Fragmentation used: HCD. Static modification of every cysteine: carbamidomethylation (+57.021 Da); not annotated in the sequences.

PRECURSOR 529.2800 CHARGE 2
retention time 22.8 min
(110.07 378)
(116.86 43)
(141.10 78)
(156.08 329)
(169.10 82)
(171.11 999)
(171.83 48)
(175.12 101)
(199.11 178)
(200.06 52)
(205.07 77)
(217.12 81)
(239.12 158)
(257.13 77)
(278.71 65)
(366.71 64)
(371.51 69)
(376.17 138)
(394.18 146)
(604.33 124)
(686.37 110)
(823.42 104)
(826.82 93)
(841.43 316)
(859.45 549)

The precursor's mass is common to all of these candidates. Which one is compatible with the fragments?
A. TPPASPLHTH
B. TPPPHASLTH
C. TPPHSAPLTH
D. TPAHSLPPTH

Final answer: A, TPPASPLHTH. How many b and y ions does each candidate match? 6 for A, 4 for B, 4 for C and 4 for D.

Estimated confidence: secure, 98%
Marked peaks: 110.07 (immonium H) | 141.10 (internal-PA-CO) | 156.08 (y1) | 169.10 (internal-PA) | 171.11 (a2) | 199.11 (b2) | 239.12 (y2-H2O) | 257.13 (y2) | 376.17 (y3-H2O) | 394.18 (y3) | 604.33 (y5) | 841.43 (y8-H2O) | 859.45 (y8)